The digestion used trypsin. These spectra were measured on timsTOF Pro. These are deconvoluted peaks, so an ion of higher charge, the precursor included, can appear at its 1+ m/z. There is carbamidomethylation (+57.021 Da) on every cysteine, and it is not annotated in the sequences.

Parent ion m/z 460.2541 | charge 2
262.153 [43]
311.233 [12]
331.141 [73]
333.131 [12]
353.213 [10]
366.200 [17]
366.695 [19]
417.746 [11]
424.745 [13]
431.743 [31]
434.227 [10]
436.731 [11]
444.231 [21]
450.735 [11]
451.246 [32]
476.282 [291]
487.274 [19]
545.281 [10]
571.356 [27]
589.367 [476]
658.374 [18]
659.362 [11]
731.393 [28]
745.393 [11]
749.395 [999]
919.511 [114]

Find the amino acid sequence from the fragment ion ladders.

At charge 2+, a precursor m/z of 460.2541 gives a neutral mass of 918.494 Da.

Series: y; read from: C-terminus; start: water plus a proton (19.018):
y ion 476.282: +457.264 = a gap (residues unknown)
y ion 589.367: +113.085 = L/I
y ion 749.395: +160.028 = C(+57.02)
From the last y ion to the intact peptide (MH+): 170.11 = a gap that could be A + V, or G + L/I

We read the b series from the N-terminus, starting from a proton (1.007):
b ion 331.141: +330.134 = a gap (residues unknown)
b ion 444.231: +113.090 = L/I
b ion 545.281: +101.050 = T
b ion 745.393: +200.112 = a gap that could be L/I + S, or T + V
MH+ - H2O - last b ion: 156.10 = R

The steps fix [gap 170.11]CLT[gap 200.112]R, where a mass stands for residues that they leave open. Mass does not tell L from I, so L stands for either.

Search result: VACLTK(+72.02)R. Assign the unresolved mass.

Gap 170.11 -> VA (170.106)
Gap 200.112 -> K(+72.02) (200.116)
The whole peptide comes to 918.496 Da, against 918.494 measured.

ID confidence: fairly confident
Explained peaks:
331.141  b3
366.200  y5-H2O++
366.695  y5-NH3++
444.231  b4
451.246  prec-H2O++
476.282  y3
545.281  b5
571.356  y4-H2O
589.367  y4
731.393  y5-H2O
745.393  b6
749.395  y5